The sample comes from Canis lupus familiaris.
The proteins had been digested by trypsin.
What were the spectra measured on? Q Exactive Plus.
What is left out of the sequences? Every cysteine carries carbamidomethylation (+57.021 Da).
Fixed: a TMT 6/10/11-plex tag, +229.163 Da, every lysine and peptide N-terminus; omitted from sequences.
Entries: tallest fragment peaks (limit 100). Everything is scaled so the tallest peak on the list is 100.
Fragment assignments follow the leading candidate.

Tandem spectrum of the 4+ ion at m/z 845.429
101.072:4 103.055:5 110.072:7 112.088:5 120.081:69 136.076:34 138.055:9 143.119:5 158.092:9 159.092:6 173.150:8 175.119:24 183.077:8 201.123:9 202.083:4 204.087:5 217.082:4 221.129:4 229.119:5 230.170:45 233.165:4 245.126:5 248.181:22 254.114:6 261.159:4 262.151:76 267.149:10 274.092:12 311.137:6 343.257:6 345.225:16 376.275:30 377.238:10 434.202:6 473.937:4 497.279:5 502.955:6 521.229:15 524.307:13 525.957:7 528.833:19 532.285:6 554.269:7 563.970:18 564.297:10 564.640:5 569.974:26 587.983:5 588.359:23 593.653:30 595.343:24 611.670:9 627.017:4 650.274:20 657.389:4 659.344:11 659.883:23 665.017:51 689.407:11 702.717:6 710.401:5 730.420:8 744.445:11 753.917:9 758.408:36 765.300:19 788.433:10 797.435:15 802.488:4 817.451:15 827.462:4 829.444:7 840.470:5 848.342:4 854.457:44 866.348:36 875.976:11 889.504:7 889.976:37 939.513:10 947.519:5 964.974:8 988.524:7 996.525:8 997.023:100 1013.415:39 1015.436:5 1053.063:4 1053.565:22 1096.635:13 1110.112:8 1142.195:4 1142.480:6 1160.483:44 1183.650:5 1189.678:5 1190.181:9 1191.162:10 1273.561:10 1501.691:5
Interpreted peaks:
ion	m/z
y(1)	175.119
y(2)	262.151
y(4)	434.202
y(5)	521.229
y(6)	650.274
y(7)	765.300
y(8)	866.348
y(9)	1013.415
y(10)	1160.483
y(11)	1273.561
y(13)	1501.691
b(5)++	528.833
b(7)++	659.883
b(8)++	710.401
b(8)+++	473.937
b(9)++	753.917
b(9)+++	502.955
b(10)++	797.435
b(11)++	854.457
b(11)+++	569.974
b(12)++	889.976
b(12)+++	593.653
b(13)++	939.513
b(14)++	997.023
b(14)+++	665.017
b(15)++	1053.565
b(15)+++	702.717
b(16)++	1110.112
b(17)++	1183.650
y(1)-NH3	158.092
y(2)-NH3	245.126
y(8)-H2O	848.342
y(10)-H2O	1142.480
b(10)-H2O++	788.433
int DL-CO	201.123
int SN	202.083
int TD	217.082
int DL	229.119
int LF-CO	233.165
int LF	261.159
imm. R-NH3	112.088
imm. F	120.081
tag ion	230.170
Top hit: KRPTDFDTSSNAVDLLFFTDESGDSR
Certainty: 99%
Molecular formula: C141[13C]8H230N36[15N]2O51
Monoisotopic mass: 3377.6781 Da
Matched intensity: 62%
Residues the ladder does not order: K1-D5, F6-D7, G23-D24